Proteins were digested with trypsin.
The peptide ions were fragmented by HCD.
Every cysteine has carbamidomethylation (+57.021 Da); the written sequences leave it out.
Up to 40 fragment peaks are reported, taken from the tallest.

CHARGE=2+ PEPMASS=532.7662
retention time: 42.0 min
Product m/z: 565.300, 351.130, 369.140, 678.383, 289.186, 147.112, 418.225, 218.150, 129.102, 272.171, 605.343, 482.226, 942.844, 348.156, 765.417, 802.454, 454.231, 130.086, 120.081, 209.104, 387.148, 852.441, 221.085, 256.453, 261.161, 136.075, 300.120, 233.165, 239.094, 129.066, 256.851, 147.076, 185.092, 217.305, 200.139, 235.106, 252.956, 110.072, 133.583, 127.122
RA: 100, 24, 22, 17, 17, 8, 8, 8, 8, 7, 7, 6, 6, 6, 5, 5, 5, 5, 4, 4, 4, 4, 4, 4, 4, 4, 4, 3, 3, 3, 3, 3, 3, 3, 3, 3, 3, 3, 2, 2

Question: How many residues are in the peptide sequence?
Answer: Peptide length = 10 residues.

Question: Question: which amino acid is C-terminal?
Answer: It is lysine (K).

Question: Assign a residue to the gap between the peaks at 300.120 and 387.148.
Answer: It works out to 87.028, which fits serine (S) (residue mass 87.032).

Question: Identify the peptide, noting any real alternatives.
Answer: [Gln->pyro-Glu]-QTSSIFEAAK
Conf.: 99%

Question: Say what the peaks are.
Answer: Imm-F at 120.081, y1-H2O at 129.102, y1-NH3 at 130.086, y1 at 147.112, a2 at 185.092, y2-H2O at 200.139, y2 at 218.150, IF-CO internal at 233.165, IF internal at 261.161, y3 at 289.186, b3 at 300.120, FEA internal at 348.156, b4-H2O at 369.140, b4 at 387.148, y4 at 418.225, b5-H2O at 482.226, y5 at 565.300, y6 at 678.383, y7 at 765.417, y8 at 852.441

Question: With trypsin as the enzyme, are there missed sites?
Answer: None were missed.

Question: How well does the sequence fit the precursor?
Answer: The expected m/z is 532.7666, making the error -0.7 ppm.

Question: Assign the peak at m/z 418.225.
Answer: The peak at m/z 418.225 comes from y4, that is, the last 4 residues (EAAK), charge 1+.